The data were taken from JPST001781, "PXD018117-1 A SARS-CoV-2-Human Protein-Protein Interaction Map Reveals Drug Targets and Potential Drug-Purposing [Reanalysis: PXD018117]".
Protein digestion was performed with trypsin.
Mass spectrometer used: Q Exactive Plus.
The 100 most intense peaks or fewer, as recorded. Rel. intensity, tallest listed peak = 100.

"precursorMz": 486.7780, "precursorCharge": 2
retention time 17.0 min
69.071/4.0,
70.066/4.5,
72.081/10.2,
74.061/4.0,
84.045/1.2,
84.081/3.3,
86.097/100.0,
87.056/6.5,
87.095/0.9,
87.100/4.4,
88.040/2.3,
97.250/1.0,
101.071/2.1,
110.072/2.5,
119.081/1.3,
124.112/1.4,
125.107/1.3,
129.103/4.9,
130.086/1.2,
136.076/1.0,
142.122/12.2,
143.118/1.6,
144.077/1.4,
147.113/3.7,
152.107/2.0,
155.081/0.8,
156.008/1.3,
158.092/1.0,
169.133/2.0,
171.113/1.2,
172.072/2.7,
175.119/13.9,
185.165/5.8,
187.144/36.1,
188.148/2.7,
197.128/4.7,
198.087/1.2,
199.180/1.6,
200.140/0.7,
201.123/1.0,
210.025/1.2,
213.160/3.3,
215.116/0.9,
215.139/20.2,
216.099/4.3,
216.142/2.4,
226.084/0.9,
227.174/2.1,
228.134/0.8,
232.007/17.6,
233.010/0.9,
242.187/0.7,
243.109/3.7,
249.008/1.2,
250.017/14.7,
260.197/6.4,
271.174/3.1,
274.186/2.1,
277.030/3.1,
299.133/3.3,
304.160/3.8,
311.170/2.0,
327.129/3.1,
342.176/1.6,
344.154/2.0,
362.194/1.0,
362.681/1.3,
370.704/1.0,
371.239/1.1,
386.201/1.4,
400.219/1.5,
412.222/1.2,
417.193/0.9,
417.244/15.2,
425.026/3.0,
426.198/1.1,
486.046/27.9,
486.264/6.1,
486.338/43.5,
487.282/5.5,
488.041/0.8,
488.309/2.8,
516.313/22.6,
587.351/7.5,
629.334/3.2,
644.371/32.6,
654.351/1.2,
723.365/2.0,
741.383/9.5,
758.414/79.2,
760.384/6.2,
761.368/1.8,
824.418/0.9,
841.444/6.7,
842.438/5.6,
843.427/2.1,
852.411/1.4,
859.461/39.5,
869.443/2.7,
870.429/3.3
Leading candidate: ITNGAVIER
Match confidence: 99%
PTMs: none
Calculated monoisotopic mass: 971.5400 Da
Precursor error: +1.5 ppm
Share of listed intensity explained: 65%
Peak annotations:
y1+: 175.119
y2+: 304.160
y3+: 417.244
y4+: 516.313
y5+: 587.351
y6+: 644.371
y7+: 758.414
y8+: 859.461
b2+: 215.139
b4+: 386.201
y1-NH3+: 158.092
y3-NH3+: 400.219
y7-NH3+: 741.383
y7-H2O++: 370.704
y8-H2O+: 841.444
b2-H2O+: 197.128
b3-H2O+: 311.170
a2+: 187.144
int. AV-CO: 143.118
int. NG-CO: 144.077
int. AV: 171.113
int. NG: 172.072
int. VI-CO: 185.165
int. TN-H2O: 198.087
int. VI: 213.160
int. TN: 216.099
int. GAV: 228.134
int. NGA: 243.109
int. NGAV: 342.176
int. TNGA: 344.154
imm. V: 72.081
imm. T: 74.061
imm. E-H2O: 84.045
imm. L/I: 86.097
imm. N: 87.056
imm. L/I iso1: 87.100
a2+ iso1: 188.148
b2+ iso1: 216.142